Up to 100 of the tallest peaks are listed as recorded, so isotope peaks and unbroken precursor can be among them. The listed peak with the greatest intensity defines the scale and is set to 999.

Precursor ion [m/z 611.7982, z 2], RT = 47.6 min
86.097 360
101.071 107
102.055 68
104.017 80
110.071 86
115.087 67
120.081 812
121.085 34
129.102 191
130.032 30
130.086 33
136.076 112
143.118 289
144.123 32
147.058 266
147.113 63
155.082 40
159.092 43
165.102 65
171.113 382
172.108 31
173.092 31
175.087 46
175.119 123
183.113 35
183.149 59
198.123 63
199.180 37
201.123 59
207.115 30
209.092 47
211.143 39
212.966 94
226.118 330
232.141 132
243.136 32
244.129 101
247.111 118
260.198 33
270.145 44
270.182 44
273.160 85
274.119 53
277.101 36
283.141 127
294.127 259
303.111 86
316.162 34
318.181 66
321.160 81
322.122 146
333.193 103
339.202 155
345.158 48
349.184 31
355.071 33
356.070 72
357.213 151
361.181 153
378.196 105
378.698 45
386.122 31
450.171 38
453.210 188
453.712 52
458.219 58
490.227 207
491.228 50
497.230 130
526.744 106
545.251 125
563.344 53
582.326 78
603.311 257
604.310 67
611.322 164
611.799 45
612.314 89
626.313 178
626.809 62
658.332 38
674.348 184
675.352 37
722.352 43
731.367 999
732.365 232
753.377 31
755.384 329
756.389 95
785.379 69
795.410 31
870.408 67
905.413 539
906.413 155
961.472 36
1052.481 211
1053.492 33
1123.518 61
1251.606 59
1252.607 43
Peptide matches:
1. VAFC(pam)GAIEEGR, confident
Theoretical neutral mass: 1221.5812 Da; Mass error: +0.5 ppm; Intensity explained: 54%; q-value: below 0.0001; Precursor neutral mass: 1221.582 Da; Stretches of unproven order: none
Fragment matches:
L/I immonium 86.097
E immonium 102.055
F immonium 120.081
F immonium isotope 121.085
a2 143.118
a2 isotope 144.123
b2 171.113
y1 175.119
y2 232.141
internal IE 243.136
internal FC(pam)-CO 294.127
internal C(pam)GA 303.111
b3 318.181
internal FC(pam) 322.122
y3 361.181
y8++ 453.210
y8++ isotope 453.712
y4 490.227
y4 isotope 491.228
y9++ 526.744
y5 603.311
y5 isotope 604.310
parent++ 611.799
y6 674.348
y6 isotope 675.352
y7 731.367
y7 isotope 732.365
y8 905.413
y8 isotope 906.413
y9 1052.481
y9 isotope 1053.492
y10 1123.518

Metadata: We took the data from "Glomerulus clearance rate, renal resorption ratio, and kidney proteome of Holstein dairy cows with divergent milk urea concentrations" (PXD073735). Sample source (organism): Bos taurus. Digestion protease: trypsin. The experiment used Q Exactive HF as its mass spectrometer.